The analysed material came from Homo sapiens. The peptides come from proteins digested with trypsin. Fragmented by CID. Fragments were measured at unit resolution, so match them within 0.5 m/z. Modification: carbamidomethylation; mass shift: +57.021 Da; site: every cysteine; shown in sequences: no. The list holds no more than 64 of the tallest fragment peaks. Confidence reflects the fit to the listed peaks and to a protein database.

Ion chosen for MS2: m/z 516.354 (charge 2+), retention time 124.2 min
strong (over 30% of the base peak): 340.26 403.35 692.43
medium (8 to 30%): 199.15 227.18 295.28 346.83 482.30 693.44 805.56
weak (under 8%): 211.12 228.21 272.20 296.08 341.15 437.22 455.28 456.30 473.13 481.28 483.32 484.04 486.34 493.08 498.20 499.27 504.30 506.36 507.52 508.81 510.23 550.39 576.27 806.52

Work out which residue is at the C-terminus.
That is arginine (R).

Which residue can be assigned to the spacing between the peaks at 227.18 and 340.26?
The gap comes to 113.08. The residue that fits is leucine or isoleucine (L/I), residue mass 113.08.

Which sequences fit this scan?
LLLPLPLPR
Chance of being right: 99%

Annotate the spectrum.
{"199.15": "a2", "227.18": "b2", "272.20": "y2", "340.26": "b3", "346.83": "y6^2", "403.35": "y7^2", "482.30": "y4", "483.32": "y4+i", "507.52": "precursor-H2O^2", "550.39": "b5", "692.43": "y6", "693.44": "y6+i", "805.56": "y7", "806.52": "y7+i"}

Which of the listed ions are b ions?
b2, b3 and b5.

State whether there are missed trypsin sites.
Zero missed sites.

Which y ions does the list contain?
y2, y4, y6 and y7.